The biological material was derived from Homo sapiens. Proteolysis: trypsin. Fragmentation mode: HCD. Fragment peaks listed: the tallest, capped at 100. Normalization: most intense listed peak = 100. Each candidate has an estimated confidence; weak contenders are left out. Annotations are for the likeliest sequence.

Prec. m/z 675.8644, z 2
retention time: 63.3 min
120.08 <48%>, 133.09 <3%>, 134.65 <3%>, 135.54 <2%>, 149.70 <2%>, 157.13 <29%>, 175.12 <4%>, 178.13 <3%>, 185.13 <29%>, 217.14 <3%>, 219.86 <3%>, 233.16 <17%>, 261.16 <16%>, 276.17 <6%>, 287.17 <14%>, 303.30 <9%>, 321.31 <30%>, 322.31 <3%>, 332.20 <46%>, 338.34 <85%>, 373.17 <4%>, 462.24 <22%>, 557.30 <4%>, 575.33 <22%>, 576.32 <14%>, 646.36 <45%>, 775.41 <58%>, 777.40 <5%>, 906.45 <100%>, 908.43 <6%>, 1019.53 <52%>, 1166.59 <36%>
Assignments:
| m/z | ion |
|---|---|
| 120.08 | Imm-F |
| 157.13 | a_2 |
| 175.12 | y_1 |
| 185.13 | b_2 |
| 233.16 | int LF-28 |
| 261.16 | int LF |
| 276.17 | y_2 |
| 332.20 | b_3 |
| 462.24 | y_3 |
| 575.33 | y_4 |
| 576.32 | b_5 |
| 646.36 | y_5 |
| 775.41 | y_6 |
| 906.45 | y_7 |
| 1019.53 | y_8 |
| 1166.59 | y_9 |
Potential peptides:
1. ALFLMEAIWTR (0.99)
Mods: none | Chemical formula: C64H99N15O15S | Precursor mass error: -1.7 ppm | Protein: Trans-1,2-dihydrobenzene-1,2-diol dehydrogenase (DHDH, Q9UQ10) | Location: 117-127 | Neutral mass: 1349.714 Da